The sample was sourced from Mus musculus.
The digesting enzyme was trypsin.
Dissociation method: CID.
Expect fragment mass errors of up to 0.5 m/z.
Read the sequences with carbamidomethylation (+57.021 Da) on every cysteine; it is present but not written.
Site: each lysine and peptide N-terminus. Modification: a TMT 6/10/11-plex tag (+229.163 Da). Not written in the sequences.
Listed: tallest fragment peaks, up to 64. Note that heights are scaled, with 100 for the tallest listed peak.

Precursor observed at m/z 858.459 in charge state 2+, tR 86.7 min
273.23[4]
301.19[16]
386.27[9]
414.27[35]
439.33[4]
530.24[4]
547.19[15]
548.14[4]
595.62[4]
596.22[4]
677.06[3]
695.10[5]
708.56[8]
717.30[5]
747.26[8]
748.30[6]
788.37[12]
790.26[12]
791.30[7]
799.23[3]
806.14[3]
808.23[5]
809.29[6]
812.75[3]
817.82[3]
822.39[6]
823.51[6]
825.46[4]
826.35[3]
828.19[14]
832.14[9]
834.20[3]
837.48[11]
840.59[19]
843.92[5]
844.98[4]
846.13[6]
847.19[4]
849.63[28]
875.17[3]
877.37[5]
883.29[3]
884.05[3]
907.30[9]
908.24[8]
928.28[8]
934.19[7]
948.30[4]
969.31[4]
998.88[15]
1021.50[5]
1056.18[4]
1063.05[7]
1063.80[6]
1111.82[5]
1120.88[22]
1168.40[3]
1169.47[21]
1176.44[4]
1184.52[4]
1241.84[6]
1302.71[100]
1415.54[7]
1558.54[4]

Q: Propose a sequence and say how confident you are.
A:
#1 AIPCQEAGLPFQR (0.99)

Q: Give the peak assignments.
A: a(1) 273.23; b(1) 301.19; a(2) 386.27; b(2) 414.27; y(4)-NH3 530.24; y(4) 547.19; y(4) 13C 548.14; y(12) 2+ 708.56; y(6) 717.30; y(7) 788.37; b(5) 799.23; precursor-H2O 2+ 849.63; b(6) 928.28; b(9) 1169.47; y(11) 1302.71; y(12) 1415.54

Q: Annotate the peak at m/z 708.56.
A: m/z 708.56 corresponds to y(12) 2+, i.e. the last 12 residues (IPCQEAGLPFQR), charge 2+.

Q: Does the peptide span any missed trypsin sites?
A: None.

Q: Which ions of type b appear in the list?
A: b1, b2, b5, b6 and b9.

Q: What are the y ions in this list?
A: y4, y6, y7, y11 and y12.